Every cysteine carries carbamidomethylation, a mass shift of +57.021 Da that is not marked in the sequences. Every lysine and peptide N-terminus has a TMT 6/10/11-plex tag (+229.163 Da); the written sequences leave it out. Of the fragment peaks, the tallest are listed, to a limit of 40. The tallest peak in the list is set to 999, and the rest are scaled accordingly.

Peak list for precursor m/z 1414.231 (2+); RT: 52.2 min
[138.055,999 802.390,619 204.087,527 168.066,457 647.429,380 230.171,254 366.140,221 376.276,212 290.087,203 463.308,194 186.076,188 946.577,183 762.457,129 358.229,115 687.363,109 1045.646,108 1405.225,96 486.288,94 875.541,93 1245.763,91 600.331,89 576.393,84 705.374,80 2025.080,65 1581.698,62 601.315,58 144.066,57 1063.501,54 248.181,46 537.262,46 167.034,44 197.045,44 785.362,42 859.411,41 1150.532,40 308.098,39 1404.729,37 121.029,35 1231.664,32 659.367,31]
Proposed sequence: QQNSN[+0.9840]GGFSSTQDTVVALDALSK as its M+1 isotope, probability 90%
PTMs: deamidation on N5
Calculated monoisotopic mass: 2825.4449 Da
Explained intensity: 51%
Peaks accounted for:
[138.055,999[unassigned] 802.390,619[b(5)] 204.087,527[unassigned] 168.066,457[unassigned] 647.429,380[y(4)] 230.171,254[intact tag] 366.140,221[unassigned] 376.276,212[y(1)] 290.087,203[unassigned] 463.308,194[y(2)] 186.076,188[unassigned] 946.577,183[y(7)] 762.457,129[y(5)] 358.229,115[b(1)] 687.363,109[b(4)] 1045.646,108[y(8)] 1405.225,96[precursor-17^2] 486.288,94[b(2)] 875.541,93[y(6)] 1245.763,91[y(10)] 600.331,89[b(3)] 576.393,84[y(3)] 705.374,80[unassigned] 2025.080,65[y(18)] 1581.698,62[b(13)] 601.315,58[unassigned] 144.066,57[unassigned] 1063.501,54[b(8)] 248.181,46[unassigned] 537.262,46[unassigned] 167.034,44[unassigned] 197.045,44[unassigned] 785.362,42[b(5)-17] 859.411,41[b(6)] 1150.532,40[b(9)] 308.098,39[unassigned] 1404.729,37[precursor-18^2] 121.029,35[unassigned] 1231.664,32[unassigned] 659.367,31[a(4)]]

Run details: The sample is from Mus musculus. The sample: strain: NOD; fraction: HiRIEF fraction 02. Enzymatic digestion was performed using trypsin. The fragmentation method was HCD, and the measurements were made on Q Exactive HF.